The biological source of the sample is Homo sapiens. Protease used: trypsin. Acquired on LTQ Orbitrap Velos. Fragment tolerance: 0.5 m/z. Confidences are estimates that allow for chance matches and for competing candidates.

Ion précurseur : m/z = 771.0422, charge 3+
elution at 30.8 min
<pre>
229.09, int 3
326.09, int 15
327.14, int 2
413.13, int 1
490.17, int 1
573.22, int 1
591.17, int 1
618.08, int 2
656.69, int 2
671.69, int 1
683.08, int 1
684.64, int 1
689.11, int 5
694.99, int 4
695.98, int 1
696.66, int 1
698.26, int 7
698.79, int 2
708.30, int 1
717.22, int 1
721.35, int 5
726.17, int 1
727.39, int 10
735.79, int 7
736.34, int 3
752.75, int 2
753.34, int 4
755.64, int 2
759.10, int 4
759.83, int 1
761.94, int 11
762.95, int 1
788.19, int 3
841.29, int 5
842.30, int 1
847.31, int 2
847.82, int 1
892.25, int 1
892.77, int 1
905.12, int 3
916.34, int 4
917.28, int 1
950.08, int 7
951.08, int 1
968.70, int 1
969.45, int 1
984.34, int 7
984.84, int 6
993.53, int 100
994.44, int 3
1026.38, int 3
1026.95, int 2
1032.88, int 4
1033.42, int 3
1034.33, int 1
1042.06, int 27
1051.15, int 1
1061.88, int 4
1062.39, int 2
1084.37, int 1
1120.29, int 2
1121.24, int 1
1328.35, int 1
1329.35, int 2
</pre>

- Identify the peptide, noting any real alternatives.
    GMADQDGLKPTIDKPSEDSPPL (0.99)

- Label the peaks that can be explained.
  y2 229.09
y3 326.09
y8 841.29
y13++ 698.26
y14++ 761.94
y17++ 905.12
y19++ 1026.38
y20++ 1061.88
b8 788.19
b9 916.34
b14++ 735.79
b18++ 950.08
b19++ 993.53
b20++ 1042.06
y14-H2O++ 753.34
b19-H2O++ 984.34
b20-H2O++ 1032.88
y8 M+1 842.30
b9 M+1 917.28

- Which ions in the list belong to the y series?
  y2, y3, y8, y13, y14, y17, y19 and y20.

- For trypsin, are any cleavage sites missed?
  Missed cleavages: none.